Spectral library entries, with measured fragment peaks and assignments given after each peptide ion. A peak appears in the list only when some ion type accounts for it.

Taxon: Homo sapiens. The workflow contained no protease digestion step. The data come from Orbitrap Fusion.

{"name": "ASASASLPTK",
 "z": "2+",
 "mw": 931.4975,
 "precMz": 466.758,
 "mz": [129.1027,130.0867,141.0660,147.1134,159.0768,171.1133,199.1083,212.1035,228.0989,230.1506,246.1090,248.1613,299.1360,317.1465,327.2036,343.1986,345.2142,458.2987,545.3320,598.3589,616.3689,685.3914,703.4010,756.4280,774.4379,843.4603,861.4698],
 "rel_int": [6,7,17,11,33,4,8,14,9,4,7,12,9,4,11,3,100,12,23,3,25,5,48,4,23,4,7],
 "ion": ["y1-H2O","y1-NH3","b2-H2O","y1","b2","PT-CO internal","PT internal","b3-H2O","SAS-H2O internal","y2-H2O","SAS internal","y2","b4-H2O","b4","y3-H2O","y7-H2O++","y3","y4","y5","y6-H2O","y6","y7-H2O","y7","y8-H2O","y8","y9-H2O","y9"]}
Estimated probability: 99%

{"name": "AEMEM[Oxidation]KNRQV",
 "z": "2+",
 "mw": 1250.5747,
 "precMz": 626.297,
 "mz": [102.0552,104.0529,173.0925,201.0876,229.1185,332.1282,364.2146,396.2129,402.2442,451.7284,461.1709,499.2607,516.2899,526.2544,644.3857,727.4219,791.4214,856.4655,920.4621,987.5071,1051.5062,1251.5824],
 "rel_int": [3,12,25,37,2,9,9,2,5,2,3,2,32,16,32,61,17,48,20,100,13,43],
 "ion": ["imm(E)","imm(M)","a2","b2","y2-NH3","b3","y6-CH4SO++","y6++","y3","y7-H2O++","b4","y4-NH3","y4","y8++","y5","y6-CH4SO","y6","y7-CH4SO","y7","y8-CH4SO","y8","precursor"]}
Estimated probability: 99%

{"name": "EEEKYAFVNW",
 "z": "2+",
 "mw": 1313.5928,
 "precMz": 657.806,
 "mz": [102.0549,120.0808,136.0758,159.0920,205.0975,214.1192,219.1501,231.0978,235.1082,240.1348,241.0828,247.1445,258.1451,259.0927,301.1297,302.1144,319.1406,370.1252,382.1773,498.2204,510.2717,619.2889,661.2844,679.2944,722.3383,732.3199,750.3326,782.3523,879.3890,897.4031,978.4562,996.4736,1110.5103],
 "rel_int": [11,32,11,100,54,12,13,21,10,34,16,12,12,19,8,74,47,9,25,19,18,15,51,20,9,44,29,13,50,35,10,16,9],
 "ion": ["a1","imm(F)","imm(Y)","imm(W)","y1","VN internal","FV-CO internal","a2","YA internal","EK-H2O internal","b2-H2O","FV internal","EK internal","b2","y2-H2O","y2-NH3","y2","b3-H2O","YAF internal","b4-H2O","KYAF internal","y5-NH3","b5-H2O","b5","a6","b6-H2O","b6","y6-NH3","b7-H2O","b7","b8-H2O","b8","b9"]}
Estimated probability: 99%

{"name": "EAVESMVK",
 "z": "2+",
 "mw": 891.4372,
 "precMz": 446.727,
 "mz": [102.0550,104.0527,129.1022,130.0862,147.1129,173.0921,183.0767,201.0876,228.1707,246.1814,282.1454,298.1400,316.1505,318.1489,330.1125,348.1226,377.2224,464.2542,575.2867,593.2973,692.3665,763.4041],
 "rel_int": [27,15,29,28,53,39,25,18,8,57,12,17,26,5,43,30,19,77,64,100,37,9],
 "ion": ["a1","imm(M)","y1-H2O","y1-NH3","y1","a2","b2-H2O","b2","y2-H2O","y2","b3-H2O","VES-H2O internal","VES internal","SMV internal","ESM-H2O internal","ESM internal","y3","y4","y5-H2O","y5","y6","y7"]}
Estimated probability: 99%

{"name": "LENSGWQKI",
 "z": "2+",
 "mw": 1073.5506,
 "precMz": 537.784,
 "mz": [101.0703,102.0550,132.1019,159.0919,202.0827,215.1393,226.0829,243.1343,243.1706,244.0933,244.1087,257.1614,259.1041,260.1971,315.1460,331.1409,357.1765,370.2455,371.2291,372.1668,388.2559,445.1832,459.2007,574.3363,614.3297,631.3578,718.3901,814.4229,815.4073,832.4321,926.4365,943.4658,944.4506,961.4752],
 "rel_int": [5,11,7,29,14,100,5,50,6,5,12,11,16,37,15,11,6,18,23,9,14,19,9,10,5,23,31,11,34,96,6,18,17,59],
 "ion": ["imm(Q)","imm(E)","y1","imm(W)","NS internal","a2","EN-H2O internal","b2","y2-NH3","EN internal","GW internal","QK internal","NSG internal","y2","WQ internal","SGW internal","b3","y3-H2O","y3-NH3","GWQ internal","y3","NSGW internal","SGWQ internal","y4","y5-NH3","y5","y6","y7-H2O","y7-NH3","y7","b8-NH3","b8","y8-NH3","y8"]}
Estimated probability: 99%

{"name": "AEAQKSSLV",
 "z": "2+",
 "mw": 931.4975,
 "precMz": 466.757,
 "mz": [101.0713,102.0553,118.0864,173.0927,183.0769,200.1036,201.0877,231.1713,257.1615,272.1248,303.1674,328.1989,372.1889,400.1841,415.2308,416.2522,515.3209,533.3311,643.3802,644.3643,661.3896,684.3336,702.3442,714.4166,732.4268,815.4279],
 "rel_int": [5,32,30,100,10,21,68,7,5,9,3,8,3,6,13,14,6,35,7,6,7,17,15,3,25,3],
 "ion": ["imm(Q)","imm(E)","y1","a2","b2-H2O","AQ internal","b2","y2","QK internal","b3","KSS internal","AQK internal","a4","b4","AQKS internal","KSSL internal","y5-H2O","y5","y6-H2O","y6-NH3","y6","b7-H2O","b7","y7-H2O","y7","b8"]}
Estimated probability: 99%